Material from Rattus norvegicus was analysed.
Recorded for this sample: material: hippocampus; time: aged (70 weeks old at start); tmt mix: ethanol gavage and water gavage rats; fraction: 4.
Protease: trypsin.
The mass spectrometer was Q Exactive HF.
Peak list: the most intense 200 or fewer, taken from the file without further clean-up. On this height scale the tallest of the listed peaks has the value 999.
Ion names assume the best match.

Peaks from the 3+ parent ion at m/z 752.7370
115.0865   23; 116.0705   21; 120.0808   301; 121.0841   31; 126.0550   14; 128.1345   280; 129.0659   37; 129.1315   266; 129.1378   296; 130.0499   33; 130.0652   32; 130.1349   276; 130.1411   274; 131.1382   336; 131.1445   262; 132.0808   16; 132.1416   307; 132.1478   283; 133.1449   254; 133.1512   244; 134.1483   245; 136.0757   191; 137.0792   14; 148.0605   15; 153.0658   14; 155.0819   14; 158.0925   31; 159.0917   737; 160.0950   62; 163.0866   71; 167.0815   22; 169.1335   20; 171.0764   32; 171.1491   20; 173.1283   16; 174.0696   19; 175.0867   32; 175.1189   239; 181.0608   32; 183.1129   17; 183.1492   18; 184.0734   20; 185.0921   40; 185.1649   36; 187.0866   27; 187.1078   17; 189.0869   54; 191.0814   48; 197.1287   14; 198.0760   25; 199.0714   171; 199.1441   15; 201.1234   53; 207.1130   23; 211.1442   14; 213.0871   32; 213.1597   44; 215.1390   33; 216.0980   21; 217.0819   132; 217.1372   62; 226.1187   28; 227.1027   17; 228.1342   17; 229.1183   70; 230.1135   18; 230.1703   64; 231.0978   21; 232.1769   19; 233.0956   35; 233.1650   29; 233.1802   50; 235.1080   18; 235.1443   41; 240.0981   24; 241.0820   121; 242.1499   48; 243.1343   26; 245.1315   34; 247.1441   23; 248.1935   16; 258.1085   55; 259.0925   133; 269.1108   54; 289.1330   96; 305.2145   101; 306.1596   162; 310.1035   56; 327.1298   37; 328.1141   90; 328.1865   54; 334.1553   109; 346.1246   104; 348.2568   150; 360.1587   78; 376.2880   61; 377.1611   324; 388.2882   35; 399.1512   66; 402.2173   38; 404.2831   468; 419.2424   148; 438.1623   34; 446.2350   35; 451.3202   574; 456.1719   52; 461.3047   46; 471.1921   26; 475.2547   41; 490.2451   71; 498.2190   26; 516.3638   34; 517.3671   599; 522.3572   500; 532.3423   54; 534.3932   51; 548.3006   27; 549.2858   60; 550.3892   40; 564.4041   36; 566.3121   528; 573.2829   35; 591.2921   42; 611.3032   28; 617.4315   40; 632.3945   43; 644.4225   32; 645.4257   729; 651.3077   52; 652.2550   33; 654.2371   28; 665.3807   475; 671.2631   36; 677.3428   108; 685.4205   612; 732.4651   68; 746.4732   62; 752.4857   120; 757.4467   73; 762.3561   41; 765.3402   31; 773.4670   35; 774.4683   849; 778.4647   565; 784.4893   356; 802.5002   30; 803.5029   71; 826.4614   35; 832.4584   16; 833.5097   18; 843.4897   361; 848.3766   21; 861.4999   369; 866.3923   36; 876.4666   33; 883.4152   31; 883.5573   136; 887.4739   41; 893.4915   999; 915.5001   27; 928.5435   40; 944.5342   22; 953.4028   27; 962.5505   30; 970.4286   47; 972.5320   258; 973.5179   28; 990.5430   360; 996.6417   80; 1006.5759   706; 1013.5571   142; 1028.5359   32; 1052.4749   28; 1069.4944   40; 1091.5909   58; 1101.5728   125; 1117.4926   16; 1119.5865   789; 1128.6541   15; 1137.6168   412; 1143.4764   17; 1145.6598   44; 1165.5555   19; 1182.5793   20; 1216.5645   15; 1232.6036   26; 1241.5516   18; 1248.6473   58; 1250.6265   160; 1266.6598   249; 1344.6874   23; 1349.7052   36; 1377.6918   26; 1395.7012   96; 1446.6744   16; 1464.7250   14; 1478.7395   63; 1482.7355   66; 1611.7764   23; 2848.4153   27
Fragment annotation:
y1 +R	175.1189
y2 +M	306.1596
y3 +L	419.2424
y4 +F	566.3121
y5 +V	665.3807
y6 +L	778.4647
y7 +D	893.4915
y8 +L	1006.5759
y9 +M	1137.6168
y10 +E	1266.6598
y11 +E	1395.7012
y12 +S	1482.7355
y13 +E	1611.7764
b1 +[TMTpro]-V	404.2831
b2 +L	517.3671
b3 +Q	645.4257
b4 +E	774.4683
b5 +S	861.4999
b6 +E	990.5430
b7 +E	1119.5865
b8 +M	1250.6265
b10 +LD	1478.7395
y1-NH3	158.0925
y2-NH3	289.1330
y3-NH3	402.2173
y4-H2O	548.3006
y4-NH3	549.2858
y7-NH3	876.4666
y10-H2O	1248.6473
y11-H2O	1377.6918
y12-H2O	1464.7250
b4-NH3	757.4467
b5-H2O	843.4897
b6-H2O	972.5320
b6-NH3	973.5179
b7-H2O	1101.5728
a1	376.2880
a3	617.4315
a4	746.4732
a5	833.5097
a6	962.5505
a7	1091.5909
internal-LV-CO	185.1649
internal-ES-CO	189.0869
internal-ES-H2O	199.0714
internal-LD-CO	201.1234
internal-LV	213.1597
internal-ES	217.0819
internal-ML-CO	217.1372
internal-LD	229.1183
internal-QE-CO	230.1135
internal-EE-CO	231.0978
internal-QE-H2O	240.0981
internal-EE-H2O	241.0820
internal-LQ	242.1499
internal-ML	245.1315
internal-VF	247.1441
internal-QE	258.1085
internal-EE	259.0925
internal-ESE-H2O	328.1141
internal-DLV	328.1865
internal-ESE	346.1246
internal-MLD	360.1587
internal-DLVF	475.2547
F immonium	120.0808
intact tag	305.2145
tag reporter	128.1345
tag reporter	129.1315
tag reporter	129.1378
tag reporter	130.1349
tag reporter	130.1411
tag reporter	131.1382
tag reporter	131.1445
tag reporter	132.1416
tag reporter	132.1478
tag reporter	133.1449
tag reporter	133.1512
tag reporter	134.1483
F immonium M+1	121.0841
Proposed peptide: [TMTpro]-VLQESEEMLDLVFLMR, 99%
Bonds covered: 15 of 15
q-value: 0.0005
Protein match: Neogenin (Neo1, P97603)
Residues: 208-223
Taxon: Rattus norvegicus
Stretches of unproven order: none